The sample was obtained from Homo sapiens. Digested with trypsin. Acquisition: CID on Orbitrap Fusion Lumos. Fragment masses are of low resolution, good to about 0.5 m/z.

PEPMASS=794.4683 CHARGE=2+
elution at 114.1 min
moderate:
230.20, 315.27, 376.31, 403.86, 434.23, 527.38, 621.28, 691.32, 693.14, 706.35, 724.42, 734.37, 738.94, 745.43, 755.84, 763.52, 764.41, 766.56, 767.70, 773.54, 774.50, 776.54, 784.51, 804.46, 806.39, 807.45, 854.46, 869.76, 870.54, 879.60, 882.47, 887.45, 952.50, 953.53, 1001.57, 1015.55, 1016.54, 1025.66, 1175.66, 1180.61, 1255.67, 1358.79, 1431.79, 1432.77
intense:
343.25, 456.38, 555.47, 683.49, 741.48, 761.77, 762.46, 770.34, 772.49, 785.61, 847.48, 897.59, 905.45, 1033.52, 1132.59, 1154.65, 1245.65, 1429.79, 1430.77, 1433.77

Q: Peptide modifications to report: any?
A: Yes, it carries a TMT 6/10/11-plex tag on the N-terminus.

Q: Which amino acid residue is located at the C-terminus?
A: It is arginine (R).

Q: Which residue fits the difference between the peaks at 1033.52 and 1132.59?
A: gap=99.07; residue=valine (V); residue mass=99.07

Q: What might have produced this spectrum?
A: (+229.16)-LLVQTIQETTGR 0.99

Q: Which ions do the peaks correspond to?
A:
1245.65 y11
1132.59 y10
1033.52 y9
785.61 precursor-H2O++
456.38 b2
555.47 b3
343.25 b1
1154.65 b8
905.45 y8
683.49 b4
897.59 b6
1025.66 b7
784.51 b5
691.32 y6
434.23 y4
1016.54 y9-NH3
315.27 a1
766.56 b5-H2O
879.60 b6-H2O
804.46 y7
527.38 a3
887.45 y8-H2O
1255.67 b9
1015.55 y9-H2O

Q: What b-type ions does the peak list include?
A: b1, b2, b3, b4, b5, b6, b7, b8 and b9.

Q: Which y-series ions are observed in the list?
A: y4, y6, y7, y8, y9, y10 and y11.